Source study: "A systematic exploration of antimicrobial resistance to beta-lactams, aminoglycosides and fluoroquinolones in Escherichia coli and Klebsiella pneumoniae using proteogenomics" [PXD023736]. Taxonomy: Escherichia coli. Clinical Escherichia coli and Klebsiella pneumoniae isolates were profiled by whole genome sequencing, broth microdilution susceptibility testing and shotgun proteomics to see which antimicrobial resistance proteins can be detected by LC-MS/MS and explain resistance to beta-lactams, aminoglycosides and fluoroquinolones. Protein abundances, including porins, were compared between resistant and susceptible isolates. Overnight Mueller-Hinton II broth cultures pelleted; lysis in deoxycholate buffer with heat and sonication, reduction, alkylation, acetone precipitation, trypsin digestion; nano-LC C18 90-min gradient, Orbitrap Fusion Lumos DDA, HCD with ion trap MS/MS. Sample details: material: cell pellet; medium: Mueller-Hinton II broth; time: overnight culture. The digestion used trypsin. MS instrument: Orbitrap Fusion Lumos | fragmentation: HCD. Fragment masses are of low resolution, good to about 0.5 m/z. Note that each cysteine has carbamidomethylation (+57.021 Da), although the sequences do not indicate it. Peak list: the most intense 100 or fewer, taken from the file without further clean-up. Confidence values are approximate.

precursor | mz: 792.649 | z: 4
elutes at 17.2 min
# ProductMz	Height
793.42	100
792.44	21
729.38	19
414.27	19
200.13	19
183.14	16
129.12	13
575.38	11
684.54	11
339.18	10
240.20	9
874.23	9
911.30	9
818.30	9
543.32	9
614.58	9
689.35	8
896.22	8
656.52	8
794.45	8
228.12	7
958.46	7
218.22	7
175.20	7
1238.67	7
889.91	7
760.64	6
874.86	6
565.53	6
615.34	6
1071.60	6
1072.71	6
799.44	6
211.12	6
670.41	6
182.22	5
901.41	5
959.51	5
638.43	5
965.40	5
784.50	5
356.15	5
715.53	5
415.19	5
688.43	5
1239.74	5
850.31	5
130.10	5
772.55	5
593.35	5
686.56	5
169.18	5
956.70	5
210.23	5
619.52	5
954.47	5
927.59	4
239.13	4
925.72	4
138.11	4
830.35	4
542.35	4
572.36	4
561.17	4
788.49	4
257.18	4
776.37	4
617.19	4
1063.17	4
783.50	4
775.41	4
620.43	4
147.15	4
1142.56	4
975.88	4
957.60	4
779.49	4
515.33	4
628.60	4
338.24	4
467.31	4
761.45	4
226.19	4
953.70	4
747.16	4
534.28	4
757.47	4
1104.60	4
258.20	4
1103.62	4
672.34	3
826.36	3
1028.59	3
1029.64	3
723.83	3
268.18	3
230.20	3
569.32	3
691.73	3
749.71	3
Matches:
  QVQQPVM(+15.99)DRYQQHGM(+15.99)APLTQEQKPVAK (confidence 99%)
Modified residues: oxidation on M7 and oxidation on M15
Formula: C135H219N41O43S2
Theoretical neutral mass: 3166.5652 Da
Intensity explained: 24%
Bond coverage: 15 of 26
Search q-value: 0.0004
Precursor neutral mass: 3166.567 Da
Order not fixed by the main ion series: Q1-V2, Q4-V6, M7-Q11, Q12-H13, M15-A16, P17-L18, P24-V25
What each peak is:
y13++ 729.38
y4 414.27
a2 or y2-H2O 200.13
y1-H2O 129.12
b2 228.12
y2 218.22
y11 1238.67
y16++ 889.91
y7 799.44
b2-NH3 211.12
y6 670.41
b16++ 965.40
b3 356.15
y4 M+1 415.19
y11 M+1 1239.74
y8 927.59
y21+++ 830.35
y5 542.35
y1 147.15
b3-H2O 338.24
b4-NH3 467.31
y14++ 757.47
y9 1028.59